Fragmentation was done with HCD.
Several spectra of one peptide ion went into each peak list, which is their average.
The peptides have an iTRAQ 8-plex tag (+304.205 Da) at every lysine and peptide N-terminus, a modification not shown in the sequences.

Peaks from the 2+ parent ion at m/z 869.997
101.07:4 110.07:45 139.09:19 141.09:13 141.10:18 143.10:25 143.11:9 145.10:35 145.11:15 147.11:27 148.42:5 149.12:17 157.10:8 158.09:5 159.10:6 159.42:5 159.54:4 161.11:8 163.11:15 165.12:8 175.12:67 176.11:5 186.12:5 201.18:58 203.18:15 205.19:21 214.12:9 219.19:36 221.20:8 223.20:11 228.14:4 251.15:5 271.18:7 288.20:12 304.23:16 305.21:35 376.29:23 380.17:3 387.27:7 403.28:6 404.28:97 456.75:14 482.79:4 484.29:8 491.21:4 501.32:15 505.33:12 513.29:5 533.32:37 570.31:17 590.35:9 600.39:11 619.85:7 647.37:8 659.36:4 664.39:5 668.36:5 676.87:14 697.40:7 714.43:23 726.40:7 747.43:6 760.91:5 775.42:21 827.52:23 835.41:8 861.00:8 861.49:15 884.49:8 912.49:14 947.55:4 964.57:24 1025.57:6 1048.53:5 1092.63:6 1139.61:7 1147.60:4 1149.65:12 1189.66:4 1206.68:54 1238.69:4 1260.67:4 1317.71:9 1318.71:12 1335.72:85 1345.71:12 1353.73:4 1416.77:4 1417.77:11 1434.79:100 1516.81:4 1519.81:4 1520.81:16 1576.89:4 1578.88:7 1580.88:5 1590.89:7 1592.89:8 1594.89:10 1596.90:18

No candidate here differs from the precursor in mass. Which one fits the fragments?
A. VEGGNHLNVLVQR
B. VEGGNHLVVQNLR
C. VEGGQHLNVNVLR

VEGGQHLNVNVLR (C). How many b and y ions match? 10 for A, 12 for B and 29 for C.

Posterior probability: 99%
Peak identities:
m/z 101.07: imm Q
m/z 110.07: imm H
m/z 158.09: y1-NH3
m/z 175.12: y1
m/z 186.12: int NV-CO
m/z 214.12: int NV
m/z 228.14: int LN
m/z 251.15: int HL
m/z 271.18: y2-NH3
m/z 288.20: y2
m/z 305.21: cleaved tag
m/z 376.29: a1
m/z 380.17: int GGQH
m/z 387.27: y3
m/z 404.28: b1
m/z 456.75: b6++
m/z 482.79: y8++
m/z 484.29: y4-NH3
m/z 501.32: y4
m/z 505.33: a2
m/z 513.29: b7++
m/z 533.32: b2
m/z 570.31: b8++
m/z 590.35: b3
m/z 600.39: y5
m/z 619.85: b9++
m/z 647.37: b4
m/z 659.36: y12-H2O++
m/z 668.36: y12++
m/z 676.87: b10++
m/z 697.40: y6-NH3
m/z 714.43: y6
m/z 726.40: b11++
m/z 747.43: a5
m/z 775.42: b5
m/z 827.52: y7
m/z 861.00: parent-H2O++
m/z 861.49: parent-NH3++
m/z 884.49: a6
m/z 912.49: b6
m/z 947.55: y8-NH3
m/z 964.57: y8
m/z 1025.57: b7
m/z 1092.63: y9
m/z 1139.61: b8
m/z 1149.65: y10
m/z 1189.66: y11-NH3
m/z 1206.68: y11
m/z 1238.69: b9
m/z 1317.71: y12-H2O
m/z 1318.71: y12-NH3
m/z 1335.72: y12